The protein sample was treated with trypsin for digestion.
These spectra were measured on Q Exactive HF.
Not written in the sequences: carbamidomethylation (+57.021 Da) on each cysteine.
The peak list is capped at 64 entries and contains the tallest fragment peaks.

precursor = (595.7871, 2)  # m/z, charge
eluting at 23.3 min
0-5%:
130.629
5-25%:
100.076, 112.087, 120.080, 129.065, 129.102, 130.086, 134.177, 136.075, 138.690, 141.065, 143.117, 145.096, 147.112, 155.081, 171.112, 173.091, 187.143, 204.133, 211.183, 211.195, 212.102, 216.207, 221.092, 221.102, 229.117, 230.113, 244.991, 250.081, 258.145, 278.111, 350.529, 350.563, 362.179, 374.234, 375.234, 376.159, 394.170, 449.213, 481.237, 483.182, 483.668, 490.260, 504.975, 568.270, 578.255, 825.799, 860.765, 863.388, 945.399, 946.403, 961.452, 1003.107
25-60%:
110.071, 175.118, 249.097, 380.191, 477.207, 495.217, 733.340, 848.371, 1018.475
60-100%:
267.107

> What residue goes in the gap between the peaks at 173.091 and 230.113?
Peak-to-peak difference 57.022; matches glycine (G), residue mass 57.021.

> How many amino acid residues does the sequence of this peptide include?
It contains 11 residues.

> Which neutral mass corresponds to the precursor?
M = (m/z − 1.00728) × 2 = 1189.560 Da.

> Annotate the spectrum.
175.118 y1, 375.234 y3, 490.260 y4, 733.340 y6, 848.371 y7, 961.452 y8, 1018.475 y9, 173.091 b2, 230.113 b3, 155.081 b2-H2O, 212.102 b3-H2O, 145.096 a2, 112.087 Imm-R-NH3

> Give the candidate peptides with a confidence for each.
* ATGLDNEDLSR	confident